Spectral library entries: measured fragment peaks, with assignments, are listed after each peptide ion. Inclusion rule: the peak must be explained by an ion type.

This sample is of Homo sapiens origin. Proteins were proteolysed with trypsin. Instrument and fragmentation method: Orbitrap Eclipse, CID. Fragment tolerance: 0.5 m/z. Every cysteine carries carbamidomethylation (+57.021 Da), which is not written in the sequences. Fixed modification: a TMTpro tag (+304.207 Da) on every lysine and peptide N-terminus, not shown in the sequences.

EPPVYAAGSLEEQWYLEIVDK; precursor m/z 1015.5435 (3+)
434.2=45 b(1)
451.3=25 y(1)
548.4=12 y(2)-H2O
566.3=61 y(2)
567.3=14 y(2) isotope
636.4=34 b(10)-H2O++
665.4=59 y(3)
666.5=12 y(3) isotope
710.1=7 b(11)++
727.5=13 b(4)
778.5=36 y(4)
779.5=11 y(4) isotope
890.5=10 b(5)
907.6=28 y(5)
908.6=11 y(5) isotope
931.7=100 b(14)++
961.6=12 b(6)
1032.5=13 b(7)
1033.5=7 b(7) isotope
1069.8=26 b(16)++ or y(16)-NH3++
1134.3=38 b(17)++
1176.6=13 b(9)
1183.7=15 y(7)
1184.6=14 y(7) isotope
1190.8=74 b(18)++
1240.4=84 b(19)++
1289.7=16 b(10)
1290.7=12 b(10) isotope
1369.8=12 y(8)
1418.8=7 b(11)
Estimated probability: 0.99

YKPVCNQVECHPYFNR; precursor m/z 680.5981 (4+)
451.0=76 b(2)++ or y(10)+++
548.7=40 b(4)++
562.0=8 y(8)++
611.5=11 y(9)++
629.1=25 b(5)++
696.3=84 y(5)
697.4=41 y(5) isotope
750.2=56 b(7)++
799.7=31 b(8)++
833.5=12 y(6)
849.3=37 b(15)+++
855.1=100 b(9)-H2O++
864.2=62 b(9)++
910.7=17 y(14)++
943.8=34 b(10)++
993.4=16 y(7)
1122.5=17 y(8)
1123.5=12 y(8) isotope
Estimated probability: 0.99

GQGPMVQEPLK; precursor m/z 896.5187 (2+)
451.3=40 y(1)
490.3=14 b(2)
547.3=11 b(3)
661.5=100 y(3)
662.5=9 y(3) isotope
772.5=16 y(4)-H2O
775.5=18 b(5)
790.5=25 y(4)
846.5=9 a(6)
874.6=54 b(6)
875.6=11 b(6) isotope
887.6=15 precursor-H2O++
901.6=9 y(5)-NH3
918.6=16 y(5)
1002.6=33 b(7)
1003.6=12 b(7) isotope
1017.7=18 y(6)
1131.6=88 b(8)
1132.6=15 b(8) isotope
1245.8=13 y(8)
1302.8=23 y(9)
1341.7=29 b(10)
1342.8=8 b(10) isotope
Estimated probability: 0.99

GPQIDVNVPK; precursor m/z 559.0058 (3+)
274.8=10 y(2)++
408.4=16 b(5)++
451.4=30 y(1)
452.4=7 y(1) isotope
457.8=38 b(6)++
514.7=17 b(7)++
548.4=100 y(2)
549.5=23 y(2) isotope
564.6=12 b(8)++
587.3=9 b(3)
700.4=8 b(4)
761.5=5 y(4)
815.5=13 b(5)
914.6=5 b(6)
1028.6=5 b(7)
1127.7=4 b(8)
Estimated probability: 0.99